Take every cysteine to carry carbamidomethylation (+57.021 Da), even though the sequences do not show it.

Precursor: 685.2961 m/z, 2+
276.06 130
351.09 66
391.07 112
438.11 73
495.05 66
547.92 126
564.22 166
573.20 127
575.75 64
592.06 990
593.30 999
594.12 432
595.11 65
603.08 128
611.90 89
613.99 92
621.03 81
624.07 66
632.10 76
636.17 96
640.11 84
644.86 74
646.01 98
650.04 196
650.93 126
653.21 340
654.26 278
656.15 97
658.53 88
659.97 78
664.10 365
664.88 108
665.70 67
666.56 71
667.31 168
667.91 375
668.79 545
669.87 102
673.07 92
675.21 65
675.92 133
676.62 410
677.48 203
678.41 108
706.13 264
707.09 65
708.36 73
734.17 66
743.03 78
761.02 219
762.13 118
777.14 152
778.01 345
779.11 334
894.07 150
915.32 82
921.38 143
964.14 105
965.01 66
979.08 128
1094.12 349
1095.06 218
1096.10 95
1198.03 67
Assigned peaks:
276.06 b2+
351.09 y3+
391.07 b3+
438.11 y4+
495.05 y5+
592.06 y6+
593.30 b4+
594.12 b4+ 13C
611.90 y11++
636.17 a5+
646.01 b5-H2O+
664.10 b5+
675.92 p-H2O++
706.13 y7+
707.09 y7+ 13C
761.02 b6-NH3+
762.13 b6-NH3+ 13C
777.14 y8+
778.01 b6+
915.32 b8-NH3+
979.08 y9+
1094.12 y10+
1095.06 y10+ 13C
Possible sequences:
1. FQDW(+15.99)ANPGSM(+15.99)GK (fairly confident, 90%)
Theoretical neutral mass: 1368.5769 Da
Mass error: +0.6 ppm
Explained intensity: 49%
Backbone bonds with an ion: 9 of 11

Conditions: The proteins had been digested by trypsin. Peptide fragmentation: CID. Fragment masses are of low resolution, good to about 0.5 m/z.